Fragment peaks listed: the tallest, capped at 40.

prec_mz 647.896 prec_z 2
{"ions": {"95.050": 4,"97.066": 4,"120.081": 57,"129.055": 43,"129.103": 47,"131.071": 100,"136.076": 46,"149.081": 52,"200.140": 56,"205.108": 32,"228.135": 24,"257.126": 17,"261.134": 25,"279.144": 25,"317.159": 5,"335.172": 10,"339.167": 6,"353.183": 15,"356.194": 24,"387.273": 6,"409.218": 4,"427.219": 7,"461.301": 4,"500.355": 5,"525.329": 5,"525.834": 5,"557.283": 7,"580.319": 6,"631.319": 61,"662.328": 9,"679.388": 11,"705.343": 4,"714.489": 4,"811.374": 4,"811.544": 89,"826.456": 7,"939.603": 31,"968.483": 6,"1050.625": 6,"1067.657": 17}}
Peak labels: y3 +IVR = 387.27; y4 +I = 500.36; y6 +TL = 714.49; y7 +P = 811.54; y8 +Q = 939.60; y9 +Q = 1067.66; b2 +NL = 228.14; b3 +Q = 356.19; y8-H2O^2 = 461.30; y9-NH3 = 1050.63; y9-H2O^2 = 525.33; b3-NH3 = 339.17; a2 = 200.14; y9-H2O^2 isotope = 525.83
Peptide matches: {"NLQQPTLIIVR": "99%"}
Molecular formula: C58H103N17O16
Monoisotopic mass: 1293.7769 Da
Bond coverage: 6 of 10
Protein's organism: Plasmodium falciparum
Residues whose order the peaks leave open: N1-L2, T6-L7, I9-R11

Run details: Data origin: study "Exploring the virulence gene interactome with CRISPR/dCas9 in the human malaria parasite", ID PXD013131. Organism(s): Plasmodium falciparum 3D7. Experimental condition: strain: 3D7. The protease here was trypsin. Spectra were acquired by HCD fragmentation; the instrument was Q Exactive HF-X.